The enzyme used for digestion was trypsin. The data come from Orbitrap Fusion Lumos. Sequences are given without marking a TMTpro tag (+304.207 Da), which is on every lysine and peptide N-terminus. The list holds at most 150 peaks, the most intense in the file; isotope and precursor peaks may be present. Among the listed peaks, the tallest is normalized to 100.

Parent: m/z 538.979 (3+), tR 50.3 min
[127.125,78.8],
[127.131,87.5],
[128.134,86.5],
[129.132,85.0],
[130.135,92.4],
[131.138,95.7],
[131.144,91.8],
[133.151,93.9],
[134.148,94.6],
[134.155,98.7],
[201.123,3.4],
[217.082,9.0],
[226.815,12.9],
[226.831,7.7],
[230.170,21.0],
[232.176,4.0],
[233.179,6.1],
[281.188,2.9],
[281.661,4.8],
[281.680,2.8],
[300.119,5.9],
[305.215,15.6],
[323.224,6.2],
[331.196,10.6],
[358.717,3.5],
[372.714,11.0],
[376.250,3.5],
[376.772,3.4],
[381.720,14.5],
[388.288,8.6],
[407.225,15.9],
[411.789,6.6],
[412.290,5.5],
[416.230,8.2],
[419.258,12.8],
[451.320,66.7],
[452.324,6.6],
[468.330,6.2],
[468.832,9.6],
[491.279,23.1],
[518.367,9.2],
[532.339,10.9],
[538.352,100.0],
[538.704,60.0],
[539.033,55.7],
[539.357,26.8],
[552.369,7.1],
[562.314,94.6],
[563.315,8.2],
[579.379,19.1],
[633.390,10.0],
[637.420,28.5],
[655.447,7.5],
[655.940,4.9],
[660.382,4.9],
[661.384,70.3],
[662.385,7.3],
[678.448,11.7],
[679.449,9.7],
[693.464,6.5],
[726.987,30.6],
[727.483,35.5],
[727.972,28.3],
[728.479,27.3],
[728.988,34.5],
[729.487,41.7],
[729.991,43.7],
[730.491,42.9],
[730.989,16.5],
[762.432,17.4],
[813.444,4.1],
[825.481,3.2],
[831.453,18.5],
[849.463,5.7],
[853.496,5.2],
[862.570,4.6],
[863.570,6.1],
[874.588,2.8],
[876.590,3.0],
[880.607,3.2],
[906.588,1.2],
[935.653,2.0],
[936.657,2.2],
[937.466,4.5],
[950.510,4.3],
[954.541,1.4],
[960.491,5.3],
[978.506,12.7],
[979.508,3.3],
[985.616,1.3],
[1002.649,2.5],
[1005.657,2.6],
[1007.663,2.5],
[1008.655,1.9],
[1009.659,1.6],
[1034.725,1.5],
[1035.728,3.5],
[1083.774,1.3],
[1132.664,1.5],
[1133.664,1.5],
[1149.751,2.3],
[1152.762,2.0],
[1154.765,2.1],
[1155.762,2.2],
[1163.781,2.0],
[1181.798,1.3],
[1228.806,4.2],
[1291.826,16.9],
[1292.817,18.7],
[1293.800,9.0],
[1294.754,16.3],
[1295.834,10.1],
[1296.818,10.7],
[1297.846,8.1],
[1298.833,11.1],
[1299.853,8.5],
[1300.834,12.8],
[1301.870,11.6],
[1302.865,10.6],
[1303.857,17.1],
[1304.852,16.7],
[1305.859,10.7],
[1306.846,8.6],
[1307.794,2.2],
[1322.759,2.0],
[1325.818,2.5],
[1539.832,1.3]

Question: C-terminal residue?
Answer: Lysine, symbol K.

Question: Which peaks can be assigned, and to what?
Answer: y1 at 451.320, y3 at 637.420, y5 at 853.496, y6 at 954.541, b1 at 376.250, b2 at 491.279, b3 at 562.314, b4 at 661.384, b5 at 762.432, b6 at 849.463, b7 at 978.506, b6-18 at 831.453, b7-18 at 960.491, a4 at 633.390, a7 at 950.510, intact tag at 305.215, reporter at 127.125, reporter at 127.131, reporter at 128.134, reporter at 129.132, reporter at 130.135, reporter at 131.138, reporter at 131.144, reporter at 133.151, reporter at 134.148, reporter at 134.155, y1 M+1 at 452.324, b3 M+1 at 563.315, b4 M+1 at 662.385, b7 M+1 at 979.508

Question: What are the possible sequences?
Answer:
#1 ADAVTSEVSK - 99%

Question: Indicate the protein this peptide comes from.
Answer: Putative phosphoenolpyruvate carboxylase (Bd1052, Q6MP17), residues 21 to 30.

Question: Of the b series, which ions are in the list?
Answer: b1, b2, b3, b4, b5, b6 and b7.